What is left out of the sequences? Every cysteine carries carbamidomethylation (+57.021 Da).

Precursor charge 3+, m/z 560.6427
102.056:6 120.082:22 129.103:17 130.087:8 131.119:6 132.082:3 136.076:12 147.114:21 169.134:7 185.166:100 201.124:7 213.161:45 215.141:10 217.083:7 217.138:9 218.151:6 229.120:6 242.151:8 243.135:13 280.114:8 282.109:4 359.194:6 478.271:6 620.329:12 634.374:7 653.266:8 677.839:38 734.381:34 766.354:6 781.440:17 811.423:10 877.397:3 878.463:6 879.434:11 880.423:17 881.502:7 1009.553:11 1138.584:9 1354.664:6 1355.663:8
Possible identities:
1. LVIN[Deamidated]TEEVFRPYAK (0.99)
PTMs: deamidation on N4
Formula: C78H122N18O23
Error: +7.9 ppm
Protein: DNA-dependent protein kinase catalytic subunit (PRKDC, P78527)
Residues: 2149-2162
Observed mass: 1678.906 Da
Fragment ions: y1 147.114, y2 218.151, y4 478.271, y5 634.374, y6 781.440, y8 1009.553, y10++ 620.329, y11 1354.664, y11++ 677.839, y12++ 734.381, b2 213.161, y1-H2O 129.103, y1-NH3 130.087, y2-NH3 201.124, a2 185.166, int(N[Deamidated]T) 217.083, int(IN[Deamidated]) 229.120, E immonium 102.056, F immonium 120.082, Y immonium 136.076, y11 isotope 1355.663

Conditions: The sample was prepared from Homo sapiens. Enzymatic digestion was performed using trypsin. Precursor fragmentation: HCD.